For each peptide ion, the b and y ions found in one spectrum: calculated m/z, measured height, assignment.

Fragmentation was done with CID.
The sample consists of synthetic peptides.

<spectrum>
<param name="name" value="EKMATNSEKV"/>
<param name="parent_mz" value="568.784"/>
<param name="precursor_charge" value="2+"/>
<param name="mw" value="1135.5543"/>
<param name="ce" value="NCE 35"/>
<mz>879.424 510.245 748.384 504.263 677.346 891.388 389.185 460.222 561.270 246.181 462.256 258.145 576.299 1019.483 375.224 675.313 440.216 446.197 762.345 339.177 338.160</mz>
<intensity>100.0 60.6 47.7 41.9 39.1 32.0 24.0 18.5 18.3 16.4 16.2 11.2 9.2 6.6 6.2 5.3 3.4 2.4 2.4 1.3 0.7</intensity>
<label>"y8" "b9^2" "y7" "y9^2" "y6" "b8" "b3" "b4" "b5" "y2" "y4" "b2" "y5" "b9" "y3" "b6" "y8^2" "b8^2" "b7" "y6^2" "b6^2"</label>
</spectrum>

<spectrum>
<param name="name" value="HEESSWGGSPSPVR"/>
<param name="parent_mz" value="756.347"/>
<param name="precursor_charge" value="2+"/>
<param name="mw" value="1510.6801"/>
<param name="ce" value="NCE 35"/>
<mz>1245.586 1116.543 555.325 942.479 1374.628 1029.511 699.378 957.370 267.109 642.357 870.338 371.240 396.151 1337.576 570.215 813.316 571.231 483.183 687.818 458.272 1054.422 669.291 619.757 623.297 1238.507 558.775 274.187 350.193 756.295 407.162 479.188 527.715</mz>
<intensity>100.0 54.5 44.4 39.8 31.6 28.7 24.7 24.5 20.1 19.2 11.2 9.3 7.8 7.5 7.3 7.1 6.9 5.8 4.7 4.2 3.9 3.2 3.1 2.7 2.2 2.2 1.9 1.7 0.8 0.6 0.3 0.3</intensity>
<label>"y12" "y11" "y5" "y9" "y13" "y10" "y7" "b9" "b2" "y6" "b8" "y3" "b3" "b13" "b5" "b7" "b11^2" "b4" "y13^2" "y4" "b10" "b13^2" "b12^2" "y12^2" "b12" "y11^2" "y2" "y7^2" "b6" "b7^2" "b9^2" "b10^2"</label>
</spectrum>

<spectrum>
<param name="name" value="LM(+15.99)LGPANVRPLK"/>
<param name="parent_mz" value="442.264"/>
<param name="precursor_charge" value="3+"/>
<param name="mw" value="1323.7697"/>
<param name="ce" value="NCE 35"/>
<mz>532.832 533.297 476.290 606.350 261.127 374.211 447.780 589.839 431.232 357.250 513.351 599.322 726.462 484.771 612.419 147.113 363.735 713.365 399.253 797.499 306.713 894.552 528.285 260.197 951.573 257.179 968.535 812.433 1065.587</mz>
<intensity>100.0 100.0 18.2 12.3 7.6 3.9 3.3 3.1 1.0 1.0 1.0 0.9 0.8 0.7 0.6 0.4 0.4 0.3 0.3 0.3 0.2 0.1 0.1 0.1 0.1 0.1 0.1 0.1 0.1</intensity>
<label>"y10^2" "b10^2" "y9^2" "y11^2" "b2" "b3" "y8^2" "b11^2" "b4" "y3" "y4" "b6" "y6" "b9^2" "y5" "y1" "y6^2" "b7" "y7^2" "y7" "y5^2" "y8" "b5" "y2" "y9" "y4^2" "b9" "b8" "b10"</label>
</spectrum>